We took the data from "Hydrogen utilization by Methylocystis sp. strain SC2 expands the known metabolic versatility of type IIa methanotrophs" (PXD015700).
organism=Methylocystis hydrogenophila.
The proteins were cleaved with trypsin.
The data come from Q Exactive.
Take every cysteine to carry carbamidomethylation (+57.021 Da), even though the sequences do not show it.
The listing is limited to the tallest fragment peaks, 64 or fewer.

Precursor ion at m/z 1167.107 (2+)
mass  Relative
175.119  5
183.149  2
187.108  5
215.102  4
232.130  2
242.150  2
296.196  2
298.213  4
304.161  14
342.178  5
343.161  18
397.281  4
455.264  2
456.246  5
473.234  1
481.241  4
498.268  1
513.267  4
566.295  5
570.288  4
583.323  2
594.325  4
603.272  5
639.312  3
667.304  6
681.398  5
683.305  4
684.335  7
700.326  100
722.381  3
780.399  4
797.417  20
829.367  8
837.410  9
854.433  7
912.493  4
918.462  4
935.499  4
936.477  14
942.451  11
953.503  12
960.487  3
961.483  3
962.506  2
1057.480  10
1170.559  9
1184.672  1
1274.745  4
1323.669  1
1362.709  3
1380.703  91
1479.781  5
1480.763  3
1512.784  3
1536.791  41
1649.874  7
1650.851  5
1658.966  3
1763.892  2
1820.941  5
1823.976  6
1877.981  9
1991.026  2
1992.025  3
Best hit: DVQLGGNIGVPILDLEPPSDER
Chance of being right: 99%
Modified residues: none
Formula: C101H165N27O36
Theoretical neutral mass: 2332.1911 Da
Matched intensity: 81%
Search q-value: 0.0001
Measured neutral mass: 2332.199 Da
Annotated peaks:
- 175.119: y1
- 187.108: a2
- 215.102: b2
- 242.150: int QL
- 304.161: y2
- 342.178: int LGGN
- 343.161: b3
- 456.246: b4
- 513.267: b5
- 570.288: b6
- 603.272: y5
- 667.304: b7-NH3
- 683.305: y6-NH3
- 684.335: b7
- 700.326: y6
- 797.417: b8
- 829.367: y7
- 837.410: b9-NH3
- 854.433: b9
- 935.499: b10-H2O
- 936.477: b10-NH3
- 942.451: y8
- 953.503: b10
- 1057.480: y9
- 1170.559: y10
- 1380.703: y12
- 1479.781: y13
- 1536.791: y14
- 1649.874: y15
- 1820.941: y17
- 1991.026: y19
- 1992.025: y19+i